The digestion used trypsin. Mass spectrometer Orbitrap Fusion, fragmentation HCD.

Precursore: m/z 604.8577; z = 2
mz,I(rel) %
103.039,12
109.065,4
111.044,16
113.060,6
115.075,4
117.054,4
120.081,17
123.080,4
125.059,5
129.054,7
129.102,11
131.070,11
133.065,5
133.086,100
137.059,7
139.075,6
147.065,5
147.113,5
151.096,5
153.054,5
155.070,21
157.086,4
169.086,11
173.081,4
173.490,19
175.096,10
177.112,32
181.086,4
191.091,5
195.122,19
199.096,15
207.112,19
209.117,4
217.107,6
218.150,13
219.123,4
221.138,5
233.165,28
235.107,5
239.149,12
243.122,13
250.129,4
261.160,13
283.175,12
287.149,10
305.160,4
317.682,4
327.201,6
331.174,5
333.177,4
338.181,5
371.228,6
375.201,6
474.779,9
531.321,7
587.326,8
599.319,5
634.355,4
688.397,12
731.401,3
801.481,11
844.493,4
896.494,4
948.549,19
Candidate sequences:
#1 FLFLNLKDAK	99%
Modified residues: none
Error: +3.6 ppm
Share of listed intensity explained: 24%
Bond coverage: 7 of 9
Cleavage: one end was not made by the enzyme
Peak identities: y1 = 147.113 | y2 = 218.150 | y3 = 333.177 | y6 = 688.397 | y7 = 801.481 | y8 = 948.549 | y8^2 = 474.779 | y9^2 = 531.321 | b2 = 261.160 | y1-H2O = 129.102 | a2 = 233.165 | int FLN = 375.201 | Imm-F = 120.081